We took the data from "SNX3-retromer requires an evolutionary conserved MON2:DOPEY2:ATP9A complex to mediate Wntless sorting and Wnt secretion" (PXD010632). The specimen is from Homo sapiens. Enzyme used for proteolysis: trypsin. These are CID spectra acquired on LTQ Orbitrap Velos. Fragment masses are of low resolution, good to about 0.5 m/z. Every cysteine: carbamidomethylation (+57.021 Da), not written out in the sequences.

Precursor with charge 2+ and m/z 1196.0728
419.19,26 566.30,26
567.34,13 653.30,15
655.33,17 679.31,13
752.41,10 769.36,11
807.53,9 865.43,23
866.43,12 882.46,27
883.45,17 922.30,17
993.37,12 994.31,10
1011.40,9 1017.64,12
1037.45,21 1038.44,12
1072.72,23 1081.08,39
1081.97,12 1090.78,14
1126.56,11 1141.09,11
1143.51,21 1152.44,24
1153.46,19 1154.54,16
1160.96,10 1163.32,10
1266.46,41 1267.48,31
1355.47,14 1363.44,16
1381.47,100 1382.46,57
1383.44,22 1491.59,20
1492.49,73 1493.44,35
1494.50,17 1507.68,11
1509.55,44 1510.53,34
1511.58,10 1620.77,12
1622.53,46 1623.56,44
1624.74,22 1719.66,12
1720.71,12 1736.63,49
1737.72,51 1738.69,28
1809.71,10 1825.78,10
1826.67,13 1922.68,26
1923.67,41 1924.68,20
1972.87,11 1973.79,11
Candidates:
1. IVQQWNLQDNDDDQLFYTK[+8.0142] 99%
Molecular formula: C100[13C]6H155N25[15N]2O36
Calculated monoisotopic mass: 2390.1270 Da
Bond coverage: 13 of 18
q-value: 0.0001
From protein: Procollagen-lysine,2-oxoglutarate 5-dioxygenase 2 (PLOD2, O00469)
Residues: 179-197
Matched peaks:
  419.19 y3+ +YTK[+8.0142]
  566.30 y4+ +F
  679.31 y5+ +L
  807.53 y6+ +Q
  922.30 y7+ +D
  1037.45 y8+ +D
  1152.44 y9+ +D
  1266.46 y10+ +N
  1381.47 y11+ +D
  1509.55 y12+ +Q
  1622.53 y13+ +L
  1736.63 y14+ +N
  1922.68 y15+ +W
  655.33 b5+
  769.36 b6+ +N
  882.46 b7+ +L
  1825.78 b15+
  1972.87 b16+ +F
  1363.44 y11-H2O+
  1491.59 y12-H2O+
  1492.49 y12-NH3+
  1719.66 y14-NH3+
  1081.08 y17-H2O++
  752.41 b6-NH3+
  865.43 b7-NH3+
  993.37 b8-NH3+
  567.34 y4+ iso1
  866.43 b7-NH3+ iso1
  883.45 b7+ iso1
  1038.44 y8+ iso1
  1153.46 y9+ iso1
  1267.48 y10+ iso1
  1382.46 y11+ iso1
  1493.44 y12-NH3+ iso1
  1510.53 y12+ iso1
  1623.56 y13+ iso1
  1720.71 y14-NH3+ iso1
  1737.72 y14+ iso1
  1826.67 b15+ iso1
  1973.79 b16+ iso1